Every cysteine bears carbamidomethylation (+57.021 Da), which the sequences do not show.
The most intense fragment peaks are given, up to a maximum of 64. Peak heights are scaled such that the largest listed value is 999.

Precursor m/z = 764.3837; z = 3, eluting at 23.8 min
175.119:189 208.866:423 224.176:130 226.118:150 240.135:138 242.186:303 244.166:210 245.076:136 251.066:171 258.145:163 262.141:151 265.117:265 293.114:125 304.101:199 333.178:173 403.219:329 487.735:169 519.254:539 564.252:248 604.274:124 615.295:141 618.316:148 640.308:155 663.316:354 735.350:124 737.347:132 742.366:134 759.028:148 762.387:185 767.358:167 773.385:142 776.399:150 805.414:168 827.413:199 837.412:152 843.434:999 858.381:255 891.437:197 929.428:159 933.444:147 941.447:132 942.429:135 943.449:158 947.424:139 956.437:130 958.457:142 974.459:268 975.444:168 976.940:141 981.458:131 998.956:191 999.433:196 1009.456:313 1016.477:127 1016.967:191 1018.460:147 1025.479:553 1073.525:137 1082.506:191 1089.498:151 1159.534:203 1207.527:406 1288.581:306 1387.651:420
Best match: KLPSGANHVVESNDPQVWADK
Estimated confidence: 99%
Also possible: none found
Modified residues: none
Formula: C100H155N29O33
Precursor error: -2.2 ppm
Explained intensity: 45%
Cleavages seen: 14 of 20
Residues the ladder does not order: K1-L2, G5-H8, S12-N13, D20-K21
Interpreted peaks: y7 at 843.434; y19++ at 1025.479; y4 at 519.254; y12 at 1387.651; b8++ at 403.219; y11 at 1288.581; b2 at 242.186; int. PSGANH at 564.252; y10 at 1159.534; y19-NH3++ at 1016.967; y3 at 333.178; b16++ at 837.412; y2 at 262.141; int. PQ at 226.118; y5 at 618.316; y17++ at 933.444; y8 at 958.457; b15++ at 773.385; y18++ at 976.940; y20-NH3++ at 1073.525; y8-NH3 at 941.447; b2-H2O at 224.176; y19-H2O++ at 1016.477; y13-NH3++ at 735.350

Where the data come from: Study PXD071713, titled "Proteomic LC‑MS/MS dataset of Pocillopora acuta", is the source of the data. The sample was obtained from Pocillopora acuta. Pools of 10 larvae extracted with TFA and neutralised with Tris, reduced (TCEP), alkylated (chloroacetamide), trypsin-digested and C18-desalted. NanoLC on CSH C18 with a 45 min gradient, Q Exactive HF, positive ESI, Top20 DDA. Sample conditions: material: whole larvae (pool of 10); time: stage 4 settler. Enzyme used for proteolysis: trypsin. Instrument used: Q Exactive HF. Fragmentation used: HCD.